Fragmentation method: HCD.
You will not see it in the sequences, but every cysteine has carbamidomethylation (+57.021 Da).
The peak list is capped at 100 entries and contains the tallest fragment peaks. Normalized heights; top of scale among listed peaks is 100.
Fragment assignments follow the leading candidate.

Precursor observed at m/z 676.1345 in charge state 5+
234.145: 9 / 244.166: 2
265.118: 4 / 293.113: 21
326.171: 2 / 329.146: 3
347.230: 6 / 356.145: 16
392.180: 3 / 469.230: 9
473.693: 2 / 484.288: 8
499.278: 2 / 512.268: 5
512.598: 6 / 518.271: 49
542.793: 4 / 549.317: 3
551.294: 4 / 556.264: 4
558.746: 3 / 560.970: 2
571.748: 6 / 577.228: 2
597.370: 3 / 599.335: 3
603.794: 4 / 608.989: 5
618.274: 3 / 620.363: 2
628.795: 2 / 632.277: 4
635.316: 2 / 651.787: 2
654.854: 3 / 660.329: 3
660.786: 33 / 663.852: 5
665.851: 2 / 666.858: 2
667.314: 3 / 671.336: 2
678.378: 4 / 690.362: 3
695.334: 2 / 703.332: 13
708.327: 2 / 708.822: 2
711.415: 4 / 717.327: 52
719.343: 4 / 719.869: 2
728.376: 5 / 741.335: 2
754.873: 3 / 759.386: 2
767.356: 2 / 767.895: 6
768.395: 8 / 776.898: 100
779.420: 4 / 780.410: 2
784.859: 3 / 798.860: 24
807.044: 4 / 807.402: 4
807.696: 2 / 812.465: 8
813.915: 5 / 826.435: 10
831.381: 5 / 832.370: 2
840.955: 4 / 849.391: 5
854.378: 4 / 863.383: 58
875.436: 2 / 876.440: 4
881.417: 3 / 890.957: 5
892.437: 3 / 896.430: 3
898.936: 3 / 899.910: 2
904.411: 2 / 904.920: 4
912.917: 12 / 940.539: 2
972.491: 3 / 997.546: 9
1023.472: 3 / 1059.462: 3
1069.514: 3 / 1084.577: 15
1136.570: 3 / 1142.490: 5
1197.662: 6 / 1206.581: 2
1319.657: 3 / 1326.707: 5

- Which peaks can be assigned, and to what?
  234.145 (y2), 265.118 (internal YE-CO), 293.113 (internal YE), 326.171 (internal EVP), 347.230 (y3), 356.145 (internal PEE), 392.180 (internal YEV), 469.230 (internal PEEL), 473.693 (b8++), 484.288 (y4), 499.278 (y9++), 518.271 (y14+++), 542.793 (y10++), 551.294 (y15+++), 556.264 (internal PEELS), 558.746 (b10++), 577.228 (b5), 597.370 (y5), 599.335 (y11++), 632.277 (b11++), 651.787 (b12-H2O++), 654.854 (y12-H2O++), 660.786 (b12++), 663.852 (y12++), 708.327 (b13-H2O++), 708.822 (b13-NH3++), 711.415 (y6), 717.327 (b13++), 719.869 (y13-NH3++), 728.376 (y13++), 767.895 (y14-H2O++), 768.395 (y14-NH3++), 776.898 (y14++), 798.860 (b14++), 812.465 (y7), 826.435 (y15++), 854.378 (b15-H2O++), 863.383 (b15++), 890.957 (y16++), 904.411 (b16-NH3++), 904.920 (b16-NH3++ 13C), 912.917 (b16++), 972.491 (y17++), 997.546 (y9), 1059.462 (b9), 1084.577 (y10), 1197.662 (y11), 1326.707 (y12)

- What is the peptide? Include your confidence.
  #1 KM(+15.99)GEDMHTIGFGIYEVPEELSGQTNIHLSK	good, 85%
#2 KMGEDM(+15.99)HTIGFGIYEVPEELSGQTNIHLSK	speculative, 10%
These differ only in where the modification sits.

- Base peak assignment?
  The ion y14++ accounts for m/z 776.898: the last 14 residues (PEELSGQTNIHLSK), charge 2+.

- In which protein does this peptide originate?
  Calpain-2 catalytic subunit (CAPN2, P17655), residues 421 to 450.

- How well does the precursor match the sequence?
  Since the calculated m/z is 676.1296, the error works out to +7.3 ppm.